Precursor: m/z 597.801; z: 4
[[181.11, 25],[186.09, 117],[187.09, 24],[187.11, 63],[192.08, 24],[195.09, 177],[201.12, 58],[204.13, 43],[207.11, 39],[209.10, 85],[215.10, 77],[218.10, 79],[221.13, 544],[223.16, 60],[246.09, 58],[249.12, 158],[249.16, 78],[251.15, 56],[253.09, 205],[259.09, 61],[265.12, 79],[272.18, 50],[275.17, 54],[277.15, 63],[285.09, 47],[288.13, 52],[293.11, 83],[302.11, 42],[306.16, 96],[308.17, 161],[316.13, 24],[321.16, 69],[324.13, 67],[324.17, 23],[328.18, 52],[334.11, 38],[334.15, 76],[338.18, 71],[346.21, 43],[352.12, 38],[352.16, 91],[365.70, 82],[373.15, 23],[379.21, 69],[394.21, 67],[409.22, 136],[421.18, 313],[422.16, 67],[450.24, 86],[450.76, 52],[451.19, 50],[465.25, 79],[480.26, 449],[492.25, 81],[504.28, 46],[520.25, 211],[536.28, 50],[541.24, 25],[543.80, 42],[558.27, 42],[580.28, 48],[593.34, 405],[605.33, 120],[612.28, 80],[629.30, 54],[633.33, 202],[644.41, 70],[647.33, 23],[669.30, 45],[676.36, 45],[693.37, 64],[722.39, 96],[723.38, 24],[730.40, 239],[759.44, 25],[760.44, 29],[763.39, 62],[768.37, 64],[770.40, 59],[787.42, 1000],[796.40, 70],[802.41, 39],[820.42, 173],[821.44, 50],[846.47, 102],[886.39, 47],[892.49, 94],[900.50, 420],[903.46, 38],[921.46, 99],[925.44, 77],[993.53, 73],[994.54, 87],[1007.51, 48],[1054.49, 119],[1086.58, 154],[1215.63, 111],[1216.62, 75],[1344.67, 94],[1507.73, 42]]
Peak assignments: 181.11 is int(AH-CO) | 187.11 is int(DV-CO) | 195.09 is int(GH) | 209.10 is int(AH) | 215.10 is int(DV) | 221.13 is a2 | 223.16 is int(HI-CO) | 249.12 is b2 | 249.16 is int(LY-CO) | 251.15 is int(HI) | 253.09 is int(HD) | 259.09 is int(EE) | 265.12 is int(YE-CO) | 277.15 is int(LY) | 288.13 is int(EW-CO) | 293.11 is int(YE) | 306.16 is int(PAH) | 308.17 is int(LGH) | 316.13 is int(EW) | 321.16 is y2-NH3 | 324.13 is int(AHD) | 328.18 is int(DVL) | 338.18 is y2 | 352.16 is int(HDV) | 365.70 is y6++ | 379.21 is int(GHIA) | 394.21 is y7++ | 409.22 is y3 | 421.18 is int(PAHD) | 422.16 is int(YEE) | 450.76 is y8++ | 465.25 is int(HDVL) | 480.26 is y4 | 520.25 is int(PAHDV) | 543.80 is y9++ | 593.34 is y5 | 633.33 is int(PAHDVL) | 669.30 is b6 | 730.40 is y6 | 768.37 is b7 | 770.40 is y7-NH3 | 787.42 is y7 | 900.50 is y8 | 1086.58 is y9 | 1215.63 is y10 | 1344.67 is y11 | 1507.73 is y12
Suggested sequence: FTPAHDVLYEEWLGHIAAYR
ID confidence: 99%
Elemental formula: C113H158N28O30; Bond coverage: 14 of 19; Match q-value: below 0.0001; Measured neutral mass: 2387.175 Da; Order not shown by the fragments: F1-T2, P3-D6, Y19-R20
Probably mixed in: NMAGLAAMLTGSATSAAAGK [z=3] - 204.13 is y2 | 246.09 is b2 | 275.17 is y3 | 346.21 is y4 | 504.28 is y6 | 558.27 is b6 | 676.36 is y8 | 763.39 is y9 | 820.42 is y10 | 921.46 is y11

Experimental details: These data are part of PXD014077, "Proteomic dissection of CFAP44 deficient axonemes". The sample is from Leishmania mexicana MHOM/GT/2001/U1103. Sample conditions: strain: MHOM/GT/2001/U1103 Cas9 T7; material: flagellar skeletons (axonemes) of promastigotes; genotype: parental (Cas9 T7); extract: detergent- and salt-insoluble flagellar skeleton fraction. Proteolysis: trypsin. Spectra were acquired by HCD fragmentation; the instrument was Q Exactive.